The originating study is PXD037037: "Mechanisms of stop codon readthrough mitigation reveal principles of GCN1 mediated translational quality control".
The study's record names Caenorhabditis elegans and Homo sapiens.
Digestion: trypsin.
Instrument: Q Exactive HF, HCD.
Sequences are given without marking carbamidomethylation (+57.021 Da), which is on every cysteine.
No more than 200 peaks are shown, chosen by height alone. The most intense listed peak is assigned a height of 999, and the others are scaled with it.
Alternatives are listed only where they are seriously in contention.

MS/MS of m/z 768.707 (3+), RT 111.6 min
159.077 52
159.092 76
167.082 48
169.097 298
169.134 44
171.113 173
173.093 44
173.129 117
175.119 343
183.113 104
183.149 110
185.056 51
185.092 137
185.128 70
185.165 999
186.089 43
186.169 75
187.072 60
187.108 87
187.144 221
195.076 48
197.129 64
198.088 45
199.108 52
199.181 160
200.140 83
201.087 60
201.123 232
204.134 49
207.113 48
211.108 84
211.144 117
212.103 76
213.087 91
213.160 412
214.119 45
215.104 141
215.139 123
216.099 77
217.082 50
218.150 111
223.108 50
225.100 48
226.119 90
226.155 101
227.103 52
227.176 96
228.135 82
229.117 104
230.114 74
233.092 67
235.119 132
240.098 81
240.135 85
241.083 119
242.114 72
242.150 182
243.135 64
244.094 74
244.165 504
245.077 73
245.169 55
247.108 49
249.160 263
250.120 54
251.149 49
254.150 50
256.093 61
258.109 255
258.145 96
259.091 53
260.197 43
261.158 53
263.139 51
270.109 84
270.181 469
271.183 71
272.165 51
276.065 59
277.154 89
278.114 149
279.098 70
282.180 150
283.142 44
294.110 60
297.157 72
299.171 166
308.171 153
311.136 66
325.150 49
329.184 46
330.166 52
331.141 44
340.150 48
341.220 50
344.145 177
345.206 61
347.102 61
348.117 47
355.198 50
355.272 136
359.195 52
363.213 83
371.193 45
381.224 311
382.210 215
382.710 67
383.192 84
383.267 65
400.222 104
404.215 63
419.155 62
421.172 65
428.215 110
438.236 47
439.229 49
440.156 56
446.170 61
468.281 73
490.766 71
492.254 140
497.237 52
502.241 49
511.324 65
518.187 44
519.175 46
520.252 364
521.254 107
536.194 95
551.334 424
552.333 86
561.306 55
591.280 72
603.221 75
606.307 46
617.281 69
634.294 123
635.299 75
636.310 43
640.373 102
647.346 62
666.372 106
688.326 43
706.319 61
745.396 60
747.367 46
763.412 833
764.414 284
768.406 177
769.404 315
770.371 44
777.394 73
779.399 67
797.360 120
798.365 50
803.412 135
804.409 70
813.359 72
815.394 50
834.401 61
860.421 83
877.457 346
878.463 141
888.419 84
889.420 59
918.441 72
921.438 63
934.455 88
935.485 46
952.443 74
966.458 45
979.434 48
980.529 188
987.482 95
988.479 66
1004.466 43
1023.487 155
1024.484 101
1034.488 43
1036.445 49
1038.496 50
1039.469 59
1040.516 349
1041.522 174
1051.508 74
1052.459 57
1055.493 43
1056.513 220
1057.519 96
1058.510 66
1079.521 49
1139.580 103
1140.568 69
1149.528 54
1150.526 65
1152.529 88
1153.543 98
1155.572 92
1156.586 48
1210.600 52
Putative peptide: none found
Observed mass: 2303.099 Da